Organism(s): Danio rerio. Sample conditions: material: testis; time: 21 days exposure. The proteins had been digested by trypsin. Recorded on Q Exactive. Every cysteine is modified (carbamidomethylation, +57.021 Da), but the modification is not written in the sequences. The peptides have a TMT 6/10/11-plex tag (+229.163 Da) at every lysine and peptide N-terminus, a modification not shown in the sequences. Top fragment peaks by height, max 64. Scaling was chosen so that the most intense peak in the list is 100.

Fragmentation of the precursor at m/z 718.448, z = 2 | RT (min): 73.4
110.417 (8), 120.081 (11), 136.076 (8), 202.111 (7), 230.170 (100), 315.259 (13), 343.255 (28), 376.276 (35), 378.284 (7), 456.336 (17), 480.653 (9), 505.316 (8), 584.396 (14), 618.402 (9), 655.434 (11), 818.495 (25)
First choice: LLQAYLEK (prob. 0.99)
Modifications: only the fixed ones
Bond coverage: 7 of 7
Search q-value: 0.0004
Protein match: Exportin-2 (cse1l, Q7SZC2)
Organism: Danio rerio
Neutral mass: 1434.881 Da
What each peak is: 230.17: intact tag | 376.28: y(1)+ | 343.26: b(1)+ | 818.50: b(5)+ | 456.34: b(2)+ | 584.40: b(3)+ | 315.26: a(1)+ | 655.43: b(4)+ | 618.40: y(3)+ | 505.32: y(2)+ | 136.08: Y immonium